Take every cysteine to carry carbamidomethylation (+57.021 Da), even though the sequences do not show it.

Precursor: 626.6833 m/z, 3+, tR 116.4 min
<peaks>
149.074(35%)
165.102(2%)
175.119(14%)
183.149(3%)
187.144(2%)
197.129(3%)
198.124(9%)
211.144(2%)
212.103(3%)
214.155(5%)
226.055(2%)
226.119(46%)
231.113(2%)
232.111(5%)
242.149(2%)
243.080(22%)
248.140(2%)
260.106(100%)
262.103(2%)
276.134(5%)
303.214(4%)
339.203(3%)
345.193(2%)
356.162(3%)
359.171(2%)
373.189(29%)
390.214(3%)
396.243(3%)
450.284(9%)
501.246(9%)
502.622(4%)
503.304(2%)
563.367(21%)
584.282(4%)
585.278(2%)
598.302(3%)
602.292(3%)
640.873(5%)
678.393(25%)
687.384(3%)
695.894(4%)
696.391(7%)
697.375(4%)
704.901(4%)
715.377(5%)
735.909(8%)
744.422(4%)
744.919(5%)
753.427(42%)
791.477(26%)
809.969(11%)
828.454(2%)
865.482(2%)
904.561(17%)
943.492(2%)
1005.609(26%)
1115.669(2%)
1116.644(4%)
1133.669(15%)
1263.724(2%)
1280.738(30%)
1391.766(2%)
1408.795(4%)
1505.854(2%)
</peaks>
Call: MQLPQFQTLIDIFKR 99%
Formula: C87H140N22O22S
Calculated mass: 1877.0233 Da
Precursor mass error: +2.5 ppm
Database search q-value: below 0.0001
Protein: Long-chain-fatty-acid--CoA ligase (MXAN_2536, Q1D9B8)
Organism: Myxococcus xanthus
Residues the ladder does not order: M1-Q2
Interpreted peaks:
| m/z | ion |
|---|---|
| 175.12 | y1 |
| 183.15 | internal LP-CO |
| 198.12 | internal PQ-CO |
| 211.14 | internal LP |
| 214.16 | internal QL-CO |
| 226.12 | internal PQ |
| 232.11 | a2 |
| 242.15 | internal QL |
| 243.08 | b2-NH3 |
| 248.14 | internal QF-CO |
| 260.11 | b2 |
| 276.13 | internal QF |
| 303.21 | y2 |
| 339.20 | internal QLP |
| 345.19 | a3 |
| 356.16 | b3-NH3 |
| 373.19 | b3 |
| 396.24 | y6++ |
| 450.28 | y3 |
| 501.25 | internal PQFQ |
| 502.62 | y12+++ |
| 503.30 | y8++ |
| 563.37 | y4 |
| 598.30 | b5 |
| 602.29 | internal PQFQT |
| 640.87 | y10++ |
| 678.39 | y5 |
| 695.89 | y11-H2O++ |
| 696.39 | y11-NH3++ |
| 704.90 | y11++ |
| 715.38 | internal PQFQTL |
| 744.42 | y12-H2O++ |
| 744.92 | y12-NH3++ |
| 753.43 | y12++ |
| 791.48 | y6 |
| 809.97 | y13++ |
| 865.48 | y14-NH3++ |
| 904.56 | y7 |
| 1005.61 | y8 |
| 1116.64 | y9-NH3 |
| 1133.67 | y9 |
| 1280.74 | y10 |
| 1391.77 | y11-NH3 |
| 1408.80 | y11 |
| 1505.85 | y12 |

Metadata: The sample under study is from Myxococcus xanthus DK 1622. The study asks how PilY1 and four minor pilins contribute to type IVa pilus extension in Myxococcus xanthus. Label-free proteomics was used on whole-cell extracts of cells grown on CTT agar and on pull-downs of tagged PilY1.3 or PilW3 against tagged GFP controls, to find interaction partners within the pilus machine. Experimental condition: strain: DK1622 derivative. Proteolytic enzyme: trypsin. Data were collected on Q Exactive.